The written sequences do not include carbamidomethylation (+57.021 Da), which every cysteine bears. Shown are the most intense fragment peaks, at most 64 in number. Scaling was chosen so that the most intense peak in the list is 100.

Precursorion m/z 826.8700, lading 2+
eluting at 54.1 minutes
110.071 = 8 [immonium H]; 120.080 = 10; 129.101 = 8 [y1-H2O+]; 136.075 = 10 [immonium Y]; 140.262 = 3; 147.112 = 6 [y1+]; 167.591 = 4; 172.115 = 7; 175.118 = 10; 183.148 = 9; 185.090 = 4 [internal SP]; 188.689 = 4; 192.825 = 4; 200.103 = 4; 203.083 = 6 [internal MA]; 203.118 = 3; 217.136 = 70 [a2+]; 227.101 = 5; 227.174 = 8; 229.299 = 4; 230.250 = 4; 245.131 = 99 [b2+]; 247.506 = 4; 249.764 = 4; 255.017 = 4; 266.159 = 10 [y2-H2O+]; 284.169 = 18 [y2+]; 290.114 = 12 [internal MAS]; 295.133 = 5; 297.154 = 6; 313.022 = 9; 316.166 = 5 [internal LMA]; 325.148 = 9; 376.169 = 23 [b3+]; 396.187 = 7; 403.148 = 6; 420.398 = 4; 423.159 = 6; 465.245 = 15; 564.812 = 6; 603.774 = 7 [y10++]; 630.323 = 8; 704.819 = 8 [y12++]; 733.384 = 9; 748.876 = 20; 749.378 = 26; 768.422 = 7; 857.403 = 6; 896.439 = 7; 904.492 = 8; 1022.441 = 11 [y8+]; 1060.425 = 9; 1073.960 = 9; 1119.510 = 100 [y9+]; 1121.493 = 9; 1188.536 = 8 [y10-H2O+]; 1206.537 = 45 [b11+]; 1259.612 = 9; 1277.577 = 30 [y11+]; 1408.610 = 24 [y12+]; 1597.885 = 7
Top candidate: MLMASPSMEDLYHK
Conf.: good
Chemical formula: C71H113N17O22S3 | Calculated mass: 1651.7408 Da | Precursor mass error: -9.3 ppm | Cleavages seen: 8 of 13 | Neutral mass: 1651.725 Da | Residues the ladder does not order: M1-L2, S7-L11

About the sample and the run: The sample under study is from Homo sapiens. Ions fragmented via HCD.